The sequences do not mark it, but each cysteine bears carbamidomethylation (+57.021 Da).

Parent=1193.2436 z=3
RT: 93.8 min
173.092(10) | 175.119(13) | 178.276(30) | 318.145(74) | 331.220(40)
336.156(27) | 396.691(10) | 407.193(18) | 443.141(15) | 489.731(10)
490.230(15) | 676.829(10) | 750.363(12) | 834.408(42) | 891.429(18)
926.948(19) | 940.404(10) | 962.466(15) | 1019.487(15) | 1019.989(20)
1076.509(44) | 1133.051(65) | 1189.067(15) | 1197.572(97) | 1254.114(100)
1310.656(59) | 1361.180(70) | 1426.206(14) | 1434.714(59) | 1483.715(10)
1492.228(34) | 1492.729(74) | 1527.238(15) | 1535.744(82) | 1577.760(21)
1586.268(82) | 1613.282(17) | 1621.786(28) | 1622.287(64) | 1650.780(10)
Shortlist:
1. ATYATSDFTLLELNNAANPAFNLFWAGW(+31.99)DRR (leaning)
2. ATYATSDFTLLELNNAANPAFNLFW(+31.99)AGWDRR (doubtful)
Protein: Protease 1 (P15636)
Residues: 312-342
Taxon: Achromobacter lyticus
Fragment ions, taking the likeliest candidate:
173.092: b2
175.119: y1
318.145: b3-18
331.220: y2
336.156: b3
396.691: y6^2+
407.193: b4
489.731: y7^2+
490.230: b5-18
676.829: y10^2+
750.363: y11^2+
834.408: y13^2+
891.429: y14^2+
926.948: y15^2+
940.404: b9-18
962.466: y16^2+
1019.487: y17^2+
1019.989: y17^2+ 13C
1076.509: y18^2+
1133.051: y19^2+
1189.067: y20-17^2+
1197.572: y20^2+
1254.114: y21^2+
1310.656: y22^2+
1361.180: y23^2+
1426.206: y24-17^2+
1434.714: y24^2+
1483.715: y25-17^2+
1492.228: y25^2+
1492.729: y25^2+ 13C
1527.238: y26-17^2+
1535.744: y26^2+
1577.760: y27-17^2+
1586.268: y27^2+
1613.282: y28-17^2+
1621.786: y28^2+
1622.287: y28^2+ 13C
1650.780: y13-17

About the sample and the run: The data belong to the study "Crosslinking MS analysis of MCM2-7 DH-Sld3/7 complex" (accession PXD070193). Organism: Saccharomyces cerevisiae. The sample: run type: fraction series; material: purified MCM2-7 double hexamer-Sld3/Sld7 protein complex; treatment: BS3 crosslinking; dose: 5 mM BS3; extract: tryptic peptides, size exclusion enriched crosslinked peptides; fraction: SEC fraction 7. The digestion used trypsin. Source instrument: Orbitrap Fusion Lumos.